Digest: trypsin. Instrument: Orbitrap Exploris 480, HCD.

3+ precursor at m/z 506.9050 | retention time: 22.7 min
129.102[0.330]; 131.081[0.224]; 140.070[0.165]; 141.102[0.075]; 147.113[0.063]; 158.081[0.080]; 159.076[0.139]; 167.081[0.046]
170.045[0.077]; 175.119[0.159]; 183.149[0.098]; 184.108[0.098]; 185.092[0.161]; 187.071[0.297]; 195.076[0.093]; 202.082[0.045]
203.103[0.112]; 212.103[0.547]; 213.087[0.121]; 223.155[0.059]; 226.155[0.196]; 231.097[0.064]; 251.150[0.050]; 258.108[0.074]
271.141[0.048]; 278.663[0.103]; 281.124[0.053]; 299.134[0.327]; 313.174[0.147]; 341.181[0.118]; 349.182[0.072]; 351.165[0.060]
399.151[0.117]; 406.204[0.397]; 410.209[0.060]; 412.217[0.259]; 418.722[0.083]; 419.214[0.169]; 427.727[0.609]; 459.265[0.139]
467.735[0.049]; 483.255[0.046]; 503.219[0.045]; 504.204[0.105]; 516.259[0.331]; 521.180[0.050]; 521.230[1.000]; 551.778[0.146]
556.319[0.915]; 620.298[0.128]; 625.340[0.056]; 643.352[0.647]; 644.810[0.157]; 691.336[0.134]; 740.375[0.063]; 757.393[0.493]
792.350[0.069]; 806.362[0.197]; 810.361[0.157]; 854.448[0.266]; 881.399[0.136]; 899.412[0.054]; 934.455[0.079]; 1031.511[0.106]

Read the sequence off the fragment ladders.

The precursor ion (m/z 506.9050, charge 3+) has a neutral mass of 1517.693 Da.

From the C-terminus, the y series, with water plus one proton (19.018) as its origin:
y1 175.119: +156.101 = R
y3 349.182: +174.063 = maybe S + S
y4 406.204: +57.022 = G
y5 521.230: +115.026 = maybe D
y6 620.298: +99.068 = V
y7 691.336: +71.038 = A
y8 806.362: +115.026 = D
y9 934.455: +128.093 = K
y10 1031.511: +97.056 = P
From the last y ion to the intact peptide (MH+): 487.19 = an unresolved gap

Here is the b series, read from the N-terminus and starting from a proton (1.007):
b2 231.097: +230.090 = a gap (could be E + T, or M + V, in either order)
b ion 899.412: +668.315 = an unresolved gap

Joining the ladders at b 231.097 and y 1031.511: 257.10 = a gap (could be A + W, or E + Q, in either order)

Result: [230.090 Da][257.10 Da]PKDAV[115.026 Da]G[174.063 Da]R, incomplete where a mass is shown.

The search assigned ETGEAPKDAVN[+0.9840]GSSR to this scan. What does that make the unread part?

230.090 = ET (calculated 230.090)
257.10 = GEA (calculated 257.101)
115.026 = N[+0.9840] (calculated 115.027)
174.063 = SS (calculated 174.064)
Its calculated mass is 1517.696 Da, and the precursor gives 1517.693.

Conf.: near certain
Identified fragments: 175.119 y1 +R, 349.182 y3 +SS, 406.204 y4 +G, 521.230 y5 +N[+0.9840], 620.298 y6 +V, 691.336 y7 +A, 806.362 y8 +D, 934.455 y9 +K, 467.735 y9 2+, 1031.511 y10 +P, 516.259 y10 2+, 551.778 y11 2+ +A, 644.810 y13 2+ +GE, 231.097 b2 +ET, 899.412 b9, 503.219 y5-H2O, 504.204 y5-NH3, 213.087 b2-H2O, 399.151 b4-H2O, 810.361 b8-H2O, 881.399 b9-H2O, 203.103 a2, 258.108 int(GEA), 341.181 int(PKD), 412.217 int(APKD)